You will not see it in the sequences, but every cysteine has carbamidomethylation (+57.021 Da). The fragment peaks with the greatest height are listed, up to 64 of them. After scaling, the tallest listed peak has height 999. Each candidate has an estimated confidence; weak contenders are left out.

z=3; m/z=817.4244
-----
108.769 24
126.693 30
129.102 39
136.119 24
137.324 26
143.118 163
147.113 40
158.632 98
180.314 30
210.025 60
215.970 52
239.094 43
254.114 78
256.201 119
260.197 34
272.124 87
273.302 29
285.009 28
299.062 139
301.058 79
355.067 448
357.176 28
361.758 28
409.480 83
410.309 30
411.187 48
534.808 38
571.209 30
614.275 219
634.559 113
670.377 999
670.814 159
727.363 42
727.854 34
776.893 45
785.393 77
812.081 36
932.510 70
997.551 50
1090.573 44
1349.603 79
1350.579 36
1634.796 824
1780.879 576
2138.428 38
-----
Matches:
1) (+42.01)-ASASGAM(+15.99)AKHEQILVLDPPTDLK - good, 90%
Modified residues: acetylation on the N-terminus and oxidation on M7; Bonds covered: 8 of 22; Protein match: Vesicle-associated membrane protein-associated protein A (VAPA, Q9P0L0); Location: 2-24; Observed mass: 2449.251 Da; Stretches of unproven order: A1-A3, S4-Q12, L16-D17, P18-D21
Matched peaks:
129.10,y1-H2O
147.11,y1
254.11,b3-H2O
260.20,y2
272.12,b3
411.19,DPPT internal
614.28,b12++
670.38,y6
670.81,b13++
727.36,b14++
776.89,b15++
997.55,y9
1780.88,b17

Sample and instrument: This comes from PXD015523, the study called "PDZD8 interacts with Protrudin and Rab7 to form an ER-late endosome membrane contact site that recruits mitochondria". The biological material was derived from Homo sapiens. Sample conditions: strain: HCT116; material: cells; treatment: DSP crosslinking; extract: immunoprecipitation, on-bead tryptic digest. Protease: trypsin. Source instrument: Q Exactive Plus. The software merged each recognised isotope cluster into one peak at charge 1.